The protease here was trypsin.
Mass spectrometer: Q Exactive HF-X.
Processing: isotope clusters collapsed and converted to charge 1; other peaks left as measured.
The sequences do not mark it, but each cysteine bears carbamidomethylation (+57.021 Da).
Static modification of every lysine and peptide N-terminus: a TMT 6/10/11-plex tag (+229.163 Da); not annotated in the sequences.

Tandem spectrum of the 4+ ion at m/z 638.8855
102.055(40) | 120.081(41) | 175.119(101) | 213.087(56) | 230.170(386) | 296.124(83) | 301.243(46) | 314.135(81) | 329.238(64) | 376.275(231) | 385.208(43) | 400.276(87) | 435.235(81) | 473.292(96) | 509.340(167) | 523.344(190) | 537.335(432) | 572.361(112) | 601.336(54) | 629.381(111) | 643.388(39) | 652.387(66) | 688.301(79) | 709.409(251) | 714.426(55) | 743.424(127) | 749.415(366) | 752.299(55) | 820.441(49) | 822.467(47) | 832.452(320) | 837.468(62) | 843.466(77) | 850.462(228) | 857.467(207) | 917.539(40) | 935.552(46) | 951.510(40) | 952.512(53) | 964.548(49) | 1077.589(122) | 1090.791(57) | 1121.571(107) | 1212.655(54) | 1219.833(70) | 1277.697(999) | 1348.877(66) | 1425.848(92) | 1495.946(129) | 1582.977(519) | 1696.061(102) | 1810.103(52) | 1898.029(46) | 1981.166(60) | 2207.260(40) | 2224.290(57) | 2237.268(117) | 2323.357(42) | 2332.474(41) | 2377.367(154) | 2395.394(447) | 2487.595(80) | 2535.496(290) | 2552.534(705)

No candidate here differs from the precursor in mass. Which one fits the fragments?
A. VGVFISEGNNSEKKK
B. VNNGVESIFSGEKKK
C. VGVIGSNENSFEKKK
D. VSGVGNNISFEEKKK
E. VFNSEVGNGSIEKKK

Which one? D, VSGVGNNISFEEKKK.

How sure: secure
Assigned peaks: 376.275 -> y1 | 1090.791 -> y3 | 1219.833 -> y4 | 1348.877 -> y5 | 1495.946 -> y6 | 1582.977 -> y7 | 1696.061 -> y8 | 1810.103 -> y9 | 1981.166 -> y11 | 2224.290 -> y14 | 329.238 -> b1 | 473.292 -> b3 | 572.361 -> b4 | 629.381 -> b5 | 743.424 -> b6 | 857.467 -> b7 | 2207.260 -> y14-NH3 | 301.243 -> a1 | 2552.534 -> p | 102.055 -> Imm-E | 120.081 -> Imm-F | 230.170 -> intact tag